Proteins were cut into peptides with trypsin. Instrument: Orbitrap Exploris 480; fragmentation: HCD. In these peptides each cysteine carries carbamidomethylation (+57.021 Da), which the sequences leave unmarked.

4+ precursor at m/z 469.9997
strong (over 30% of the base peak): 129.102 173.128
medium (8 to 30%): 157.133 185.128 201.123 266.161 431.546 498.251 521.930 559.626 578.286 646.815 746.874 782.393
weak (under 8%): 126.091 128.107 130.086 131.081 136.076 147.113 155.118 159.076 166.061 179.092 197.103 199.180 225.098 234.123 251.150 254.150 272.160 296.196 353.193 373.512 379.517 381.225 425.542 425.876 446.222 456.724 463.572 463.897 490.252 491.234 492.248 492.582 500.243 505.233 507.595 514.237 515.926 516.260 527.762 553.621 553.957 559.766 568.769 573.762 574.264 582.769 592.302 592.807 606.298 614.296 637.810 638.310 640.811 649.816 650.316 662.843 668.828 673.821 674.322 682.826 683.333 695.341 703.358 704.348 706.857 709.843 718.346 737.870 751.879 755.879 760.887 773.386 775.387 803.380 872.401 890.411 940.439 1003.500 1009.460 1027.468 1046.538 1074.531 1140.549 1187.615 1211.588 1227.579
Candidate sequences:
1. SLLASLHTSRSAYHS(-h2o)HK (prob. 0.60)
2. SLLASLHTSRS(-h2o)AYHSHK (prob. 0.10)
3. SLLASLHTS(-h2o)RSAYHSHK (prob. 0.10)
The doubt is over which residue is modified.
Measured neutral mass: 1875.970 Da
Annotation for the first candidate:
m/z 173.128: a2
m/z 129.102: y1-18
m/z 646.815: y11(2+)
m/z 746.874: y13(2+)
m/z 201.123: b2
m/z 521.930: y14(3+)
m/z 578.286: y10(2+)
m/z 782.393: y14(2+)
m/z 157.133: int. LA-28
m/z 431.546: y11(3+)
m/z 266.161: y2-18
m/z 498.251: y13(3+)
m/z 185.128: int. LA
m/z 559.626: y15(3+)
m/z 136.076: imm. Y
m/z 638.310: y11-18(2+) isotope
m/z 272.160: int. LAS
m/z 703.358: y12(2+)
m/z 353.193: y3
m/z 251.150: int. LH
m/z 637.810: y11-18(2+)
m/z 254.150: int. LAS-18
m/z 527.762: y9(2+)
m/z 737.870: y13-18(2+)
m/z 131.081: int. AS-28
m/z 773.386: y14-18(2+)
m/z 159.076: int. AS
m/z 147.113: y1
m/z 130.086: y1-17
m/z 296.196: b3-18
m/z 490.252: y4